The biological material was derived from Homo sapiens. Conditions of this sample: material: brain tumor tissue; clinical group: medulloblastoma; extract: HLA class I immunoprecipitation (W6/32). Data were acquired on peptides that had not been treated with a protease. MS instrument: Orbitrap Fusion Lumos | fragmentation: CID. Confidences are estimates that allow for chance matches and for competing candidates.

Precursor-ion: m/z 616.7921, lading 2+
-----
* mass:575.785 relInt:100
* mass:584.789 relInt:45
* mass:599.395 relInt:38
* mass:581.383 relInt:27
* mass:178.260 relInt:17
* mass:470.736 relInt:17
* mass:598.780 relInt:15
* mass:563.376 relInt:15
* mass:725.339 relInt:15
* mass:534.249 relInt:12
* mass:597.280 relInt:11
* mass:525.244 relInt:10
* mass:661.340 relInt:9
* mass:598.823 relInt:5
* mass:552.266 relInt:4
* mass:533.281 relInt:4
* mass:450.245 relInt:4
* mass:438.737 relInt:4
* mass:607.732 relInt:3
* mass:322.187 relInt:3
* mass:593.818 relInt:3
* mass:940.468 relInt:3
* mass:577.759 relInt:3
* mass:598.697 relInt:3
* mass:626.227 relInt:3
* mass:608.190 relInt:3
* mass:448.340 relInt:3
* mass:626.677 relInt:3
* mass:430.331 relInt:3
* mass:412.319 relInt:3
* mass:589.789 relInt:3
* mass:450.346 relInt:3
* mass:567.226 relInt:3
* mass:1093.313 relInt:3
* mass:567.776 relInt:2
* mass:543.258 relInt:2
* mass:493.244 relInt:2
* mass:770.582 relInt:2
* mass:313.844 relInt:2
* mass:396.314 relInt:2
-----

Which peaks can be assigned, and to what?
y2+ at 322.187; y3+ at 450.245; y4+ at 597.280; y5+ at 725.339; y7+ at 940.468; y7++ at 470.736; y8++ at 552.266; b8++ at 534.249; y4-CH4SO+ at 533.281; y5-CH4SO+ at 661.340; y7-CH4SO++ at 438.737; y8-H2O++ at 543.258; b8-H2O++ at 525.244; parent-CH4SO++ at 584.789

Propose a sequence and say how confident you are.
EYSKQM(+15.99)QRF - almost certain

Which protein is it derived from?
Histone deacetylase 1 (HDAC1, Q13547), residues 86 to 94; it is shared, with other genes numbering 1.

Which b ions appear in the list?
b8.